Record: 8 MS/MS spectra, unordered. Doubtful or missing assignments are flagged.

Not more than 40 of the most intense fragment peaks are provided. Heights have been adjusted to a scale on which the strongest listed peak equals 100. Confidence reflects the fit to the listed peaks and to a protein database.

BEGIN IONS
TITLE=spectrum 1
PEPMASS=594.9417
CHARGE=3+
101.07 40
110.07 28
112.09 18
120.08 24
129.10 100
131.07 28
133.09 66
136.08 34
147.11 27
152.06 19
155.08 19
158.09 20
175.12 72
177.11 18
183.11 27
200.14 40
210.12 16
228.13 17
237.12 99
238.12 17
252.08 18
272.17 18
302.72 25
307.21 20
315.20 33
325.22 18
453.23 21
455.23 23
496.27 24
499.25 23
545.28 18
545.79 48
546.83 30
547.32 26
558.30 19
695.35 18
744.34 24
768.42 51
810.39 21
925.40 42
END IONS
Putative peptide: QVTSGIQNLNMDS(+79.97)PAK, probable, 90%
Annotated peaks: a1 101.07 | y1-H2O 129.10 | y1 147.11 | a2 200.14 | b2-H2O 210.12 | b2 228.13 | y3 315.20 | b5-H2O 455.23 | y5-H3PO4 499.25 | y7-H3PO4 744.34

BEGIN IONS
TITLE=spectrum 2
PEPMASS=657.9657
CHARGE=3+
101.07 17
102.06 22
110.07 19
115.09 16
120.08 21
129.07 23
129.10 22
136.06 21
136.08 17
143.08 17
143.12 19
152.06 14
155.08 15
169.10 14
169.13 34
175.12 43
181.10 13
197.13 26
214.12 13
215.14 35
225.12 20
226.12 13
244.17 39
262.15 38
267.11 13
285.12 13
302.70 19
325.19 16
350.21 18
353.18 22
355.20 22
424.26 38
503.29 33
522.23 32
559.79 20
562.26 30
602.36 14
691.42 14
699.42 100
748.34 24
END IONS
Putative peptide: SSTM(+15.99)EQQQS(+79.97)GIPVSIQR, uncertain, 55%; else S(+79.97)STM(+15.99)EQQQSGIPVSIQR, outside chance, 15%; else SS(+79.97)TM(+15.99)EQQQSGIPVSIQR, outside chance, 10%; else SST(+79.97)M(+15.99)EQQQSGIPVSIQR, outside chance, 5%
Annotated peaks, assuming the first: immonium Q 101.07 | immonium E 102.06 | y1 175.12 | y6²⁺ 350.21 | y4 503.29 | y5 602.36 | y6 699.42

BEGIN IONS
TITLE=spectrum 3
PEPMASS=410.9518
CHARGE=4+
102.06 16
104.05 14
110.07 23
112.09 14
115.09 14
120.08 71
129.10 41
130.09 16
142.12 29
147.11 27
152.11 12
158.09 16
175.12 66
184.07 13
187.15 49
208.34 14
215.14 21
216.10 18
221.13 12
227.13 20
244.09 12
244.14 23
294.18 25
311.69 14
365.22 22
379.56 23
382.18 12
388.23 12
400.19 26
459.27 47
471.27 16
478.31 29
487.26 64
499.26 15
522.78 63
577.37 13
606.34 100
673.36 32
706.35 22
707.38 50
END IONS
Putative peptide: RSS(+79.97)SVAGSRPGLSGSR, uncertain, 55%; else RSSS(+79.97)VAGSRPGLSGSR, outside chance, 25%; else RS(+79.97)SSVAGSRPGLSGSR, outside chance, 5%
Annotated peaks, assuming the first: immonium R-NH3 112.09 | y1-NH3 158.09 | y1 175.12 | internal-AGS 216.10 | b2 244.14 | b4-H3PO4 400.19 | y10²⁺ 487.26 | b5-H3PO4 499.26 | y11²⁺ 522.78 | y7 673.36

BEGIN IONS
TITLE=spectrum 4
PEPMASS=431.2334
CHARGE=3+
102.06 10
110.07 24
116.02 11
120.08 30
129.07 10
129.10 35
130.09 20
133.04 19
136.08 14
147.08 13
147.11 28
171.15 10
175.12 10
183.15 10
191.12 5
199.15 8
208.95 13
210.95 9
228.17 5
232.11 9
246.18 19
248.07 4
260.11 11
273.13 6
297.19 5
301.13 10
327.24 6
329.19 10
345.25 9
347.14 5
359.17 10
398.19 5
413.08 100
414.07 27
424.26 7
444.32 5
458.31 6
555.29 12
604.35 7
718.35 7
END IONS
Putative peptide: KVVNC(+57.02)SC(+57.02)VVVK, secure, 99%
Annotated peaks: y1-H2O 129.10 | y1-NH3 130.09 | immonium C(cam) 133.04 | y1 147.11 | b2 228.17 | y2 246.18 | b3 327.24 | y3 345.25 | b4-NH3 424.26 | y4 444.32 | y5 604.35

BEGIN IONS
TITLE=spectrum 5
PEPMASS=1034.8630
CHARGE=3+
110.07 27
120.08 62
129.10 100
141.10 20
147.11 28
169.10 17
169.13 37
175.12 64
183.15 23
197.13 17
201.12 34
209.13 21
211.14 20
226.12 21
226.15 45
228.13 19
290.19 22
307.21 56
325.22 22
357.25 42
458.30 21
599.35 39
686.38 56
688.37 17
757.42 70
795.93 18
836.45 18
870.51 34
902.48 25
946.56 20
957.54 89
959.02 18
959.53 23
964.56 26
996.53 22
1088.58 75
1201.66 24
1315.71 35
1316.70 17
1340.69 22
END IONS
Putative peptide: KPVGGVGS(+79.97)RPGTAGTAAGSVNLMSLASPEVVR, uncertain, 45%; else KPVGGVGSRPGT(+79.97)AGTAAGSVNLMSLASPEVVR, outside chance, 20%; else KPVGGVGSRPGTAGT(+79.97)AAGSVNLMSLASPEVVR, outside chance, 15%; else KPVGGVGSRPGTAGTAAGS(+79.97)VNLMSLASPEVVR, outside chance, 10%
Annotated peaks, assuming the first: internal-PV-CO 169.13 | y1 175.12 | internal-PV 197.13 | internal-SL 201.12 | b2-NH3 209.13 | b2 226.15 | internal-NL 228.13 | b3-H2O 307.21 | b3 325.22 | y5 599.35 | y6 686.38 | b16-H3PO4²⁺ 688.37 | y7 757.42 | b19-H3PO4²⁺ 795.93 | y8 870.51 | b21-H3PO4²⁺ 902.48 | y9 957.54 | b22-H3PO4²⁺ 959.02 | y10 1088.58 | y11 1201.66 | y12 1315.71 | y29-H3PO4²⁺ 1340.69

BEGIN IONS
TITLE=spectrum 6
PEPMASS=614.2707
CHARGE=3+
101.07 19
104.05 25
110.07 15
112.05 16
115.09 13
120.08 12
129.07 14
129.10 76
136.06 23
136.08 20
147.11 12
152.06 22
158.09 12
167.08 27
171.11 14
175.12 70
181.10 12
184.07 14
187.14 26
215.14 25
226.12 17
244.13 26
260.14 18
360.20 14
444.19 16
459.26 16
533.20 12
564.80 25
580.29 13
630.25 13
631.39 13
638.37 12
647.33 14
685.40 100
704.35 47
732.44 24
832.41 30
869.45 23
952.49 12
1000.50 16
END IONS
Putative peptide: SM(+15.99)TNT(+79.97)PPALGAGGMVNAR, uncertain, 60%; else S(+79.97)M(+15.99)TNTPPALGAGGMVNAR, outside chance, 25%
Annotated peaks, assuming the first: immonium M 104.05 | y1-NH3 158.09 | y1 175.12 | y3 360.20 | y4 459.26 | b5-H3PO4 533.20 | b6-H3PO4 630.25 | y6 647.33 | y7 704.35 | y9 832.41

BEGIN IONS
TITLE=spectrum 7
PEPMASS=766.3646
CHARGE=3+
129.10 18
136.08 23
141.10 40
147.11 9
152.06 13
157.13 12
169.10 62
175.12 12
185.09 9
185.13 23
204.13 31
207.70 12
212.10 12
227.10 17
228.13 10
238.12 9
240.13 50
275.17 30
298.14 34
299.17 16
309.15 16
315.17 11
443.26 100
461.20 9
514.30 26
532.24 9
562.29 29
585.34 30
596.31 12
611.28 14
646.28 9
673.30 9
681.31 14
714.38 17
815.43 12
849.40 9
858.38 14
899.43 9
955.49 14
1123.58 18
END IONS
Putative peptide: T(+79.97)PQADISNVDDLYSQRPAVK, outside chance, 30%; else TPQADISNVDDLYS(+79.97)QRPAVK, outside chance, 20%; else TPQADISNVDDLY(+79.97)SQRPAVK, outside chance, 5%
Annotated peaks, assuming the first: y1-H2O 129.10 | immonium Y 136.08 | y1 147.11 | b3-H3PO4 309.15

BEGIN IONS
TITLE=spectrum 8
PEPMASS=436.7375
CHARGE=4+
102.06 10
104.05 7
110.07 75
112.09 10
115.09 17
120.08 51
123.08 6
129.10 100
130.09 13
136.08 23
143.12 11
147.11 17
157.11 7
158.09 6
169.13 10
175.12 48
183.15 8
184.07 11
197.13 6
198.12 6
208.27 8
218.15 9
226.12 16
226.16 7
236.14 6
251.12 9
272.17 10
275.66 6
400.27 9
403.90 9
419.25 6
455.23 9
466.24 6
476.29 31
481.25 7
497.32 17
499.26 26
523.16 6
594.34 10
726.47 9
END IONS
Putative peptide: RTAST(+79.97)PVPQTKPKPR, favoured, 65%; else RTAS(+79.97)TPVPQTKPKPR, outside chance, 25%; else RT(+79.97)ASTPVPQTKPKPR, outside chance, 10%
Annotated peaks, assuming the first: immonium R-NH3 112.09 | y1-H2O 157.11 | y1-NH3 158.09 | y1 175.12 | y2 272.17 | y3 400.27 | y7-NH3²⁺ 419.25 | y8²⁺ 476.29 | y4 497.32 | b5-H3PO4 499.26 | y6 726.47

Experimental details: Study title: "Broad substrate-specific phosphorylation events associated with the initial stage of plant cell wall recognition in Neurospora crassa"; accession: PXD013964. The sample comes from Neurospora crassa. Cleavage enzyme: trypsin. Tandem mass spectra were obtained on Q Exactive.